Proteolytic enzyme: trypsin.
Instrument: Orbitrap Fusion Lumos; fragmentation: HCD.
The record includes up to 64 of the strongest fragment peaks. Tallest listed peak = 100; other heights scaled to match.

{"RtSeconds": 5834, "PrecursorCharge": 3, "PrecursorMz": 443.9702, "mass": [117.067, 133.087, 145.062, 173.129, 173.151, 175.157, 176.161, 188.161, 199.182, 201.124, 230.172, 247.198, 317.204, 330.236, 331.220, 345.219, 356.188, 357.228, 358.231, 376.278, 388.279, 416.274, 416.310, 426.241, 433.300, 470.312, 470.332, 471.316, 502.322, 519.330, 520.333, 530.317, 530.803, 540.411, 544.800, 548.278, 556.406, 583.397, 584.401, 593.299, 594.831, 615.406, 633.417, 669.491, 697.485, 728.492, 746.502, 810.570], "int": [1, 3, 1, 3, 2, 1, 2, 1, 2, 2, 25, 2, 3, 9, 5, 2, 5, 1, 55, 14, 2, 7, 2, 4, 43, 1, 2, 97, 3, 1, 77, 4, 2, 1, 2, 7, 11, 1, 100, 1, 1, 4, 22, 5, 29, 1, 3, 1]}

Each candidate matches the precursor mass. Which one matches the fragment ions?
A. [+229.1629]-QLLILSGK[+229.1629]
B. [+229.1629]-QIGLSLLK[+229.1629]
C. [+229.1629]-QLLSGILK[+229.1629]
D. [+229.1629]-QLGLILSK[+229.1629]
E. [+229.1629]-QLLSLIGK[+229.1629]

Choose A, [+229.1629]-QLLILSGK[+229.1629].

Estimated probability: 99%
Identified fragments: 117.067 is int(SG-CO), 145.062 is int(SG), 173.129 is int(LS-CO), 201.124 is int(LS), 230.172 is whole tag, 330.236 is a1, 358.231 is b1, 376.278 is y1, 416.274 is y2-NH3, 433.300 is y2, 471.316 is b2, 502.322 is y3-H2O, 520.333 is y3, 556.406 is a3, 584.401 is b3, 615.406 is y4-H2O, 633.417 is y4, 669.491 is a4, 697.485 is b4, 728.492 is y5-H2O, 746.502 is y5, 810.570 is b5